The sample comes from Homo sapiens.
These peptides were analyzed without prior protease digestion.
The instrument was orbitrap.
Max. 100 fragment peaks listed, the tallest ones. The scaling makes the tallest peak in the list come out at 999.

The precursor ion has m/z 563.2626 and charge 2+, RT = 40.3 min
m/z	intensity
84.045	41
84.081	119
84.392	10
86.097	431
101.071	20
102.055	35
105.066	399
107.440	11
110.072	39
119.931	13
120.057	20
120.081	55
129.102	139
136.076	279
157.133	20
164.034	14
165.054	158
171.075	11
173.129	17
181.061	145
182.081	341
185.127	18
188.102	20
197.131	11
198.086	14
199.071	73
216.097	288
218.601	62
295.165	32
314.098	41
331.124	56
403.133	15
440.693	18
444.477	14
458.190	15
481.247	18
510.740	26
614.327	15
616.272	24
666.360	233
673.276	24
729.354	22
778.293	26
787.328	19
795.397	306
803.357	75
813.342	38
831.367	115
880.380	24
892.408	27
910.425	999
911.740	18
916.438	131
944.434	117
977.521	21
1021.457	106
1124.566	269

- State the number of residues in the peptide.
  The peptide is 10 residues long.

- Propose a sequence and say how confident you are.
  SQDEGRGTLY
Estimated confidence: 99%

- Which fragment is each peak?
  182.081: y1
295.165: y2
666.360: y6
795.397: y7
910.425: y8
216.097: b2
331.124: b3
944.434: b9
892.408: y8-H2O
1021.457: y9-NH3
510.740: y9-H2O++
198.086: b2-H2O
199.071: b2-NH3
314.098: b3-NH3
813.342: b8-H2O
188.102: a2
84.045: imm E-H2O
86.097: imm L/I
101.071: imm Q
102.055: imm E
136.076: imm Y